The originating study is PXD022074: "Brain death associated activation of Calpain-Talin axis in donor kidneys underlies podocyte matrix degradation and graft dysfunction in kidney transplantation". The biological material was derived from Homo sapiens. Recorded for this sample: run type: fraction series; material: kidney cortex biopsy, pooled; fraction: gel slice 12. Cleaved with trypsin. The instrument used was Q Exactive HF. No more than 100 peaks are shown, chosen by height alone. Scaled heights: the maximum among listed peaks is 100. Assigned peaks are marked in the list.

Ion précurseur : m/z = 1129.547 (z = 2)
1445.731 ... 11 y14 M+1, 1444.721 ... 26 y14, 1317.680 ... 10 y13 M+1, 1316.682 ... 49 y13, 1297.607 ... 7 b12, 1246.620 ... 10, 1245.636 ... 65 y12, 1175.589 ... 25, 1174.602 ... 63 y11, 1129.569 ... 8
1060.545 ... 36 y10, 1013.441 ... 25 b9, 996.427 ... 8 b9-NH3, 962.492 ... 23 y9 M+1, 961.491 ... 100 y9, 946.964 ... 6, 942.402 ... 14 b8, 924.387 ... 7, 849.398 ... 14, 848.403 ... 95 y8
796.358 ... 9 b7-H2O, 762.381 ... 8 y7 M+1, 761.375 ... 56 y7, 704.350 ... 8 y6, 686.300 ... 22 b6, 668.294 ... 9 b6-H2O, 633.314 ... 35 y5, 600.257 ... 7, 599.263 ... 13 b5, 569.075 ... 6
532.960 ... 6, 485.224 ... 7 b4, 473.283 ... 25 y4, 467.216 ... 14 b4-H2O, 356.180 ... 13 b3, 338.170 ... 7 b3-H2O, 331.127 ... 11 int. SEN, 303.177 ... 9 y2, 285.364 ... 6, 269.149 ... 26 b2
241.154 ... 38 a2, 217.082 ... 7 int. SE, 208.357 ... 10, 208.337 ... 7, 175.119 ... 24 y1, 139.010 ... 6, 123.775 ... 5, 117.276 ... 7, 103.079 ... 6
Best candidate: [+26.0157]-ELSENSQQAANVLSGAC[+57.0215]GLQR - 90%
Monoisotopic mass: 2257.0757 Da
Share of listed intensity explained: 86%
Bonds covered: 18 of 20
Source protein: Acyl-coenzyme A synthetase ACSM2A, mitochondrial (ACSM2A, Q08AH3)
Position in protein: 85-105
Precursor neutral mass: 2257.079 Da
Order not fixed by the main ion series: E1-L2, G18-L19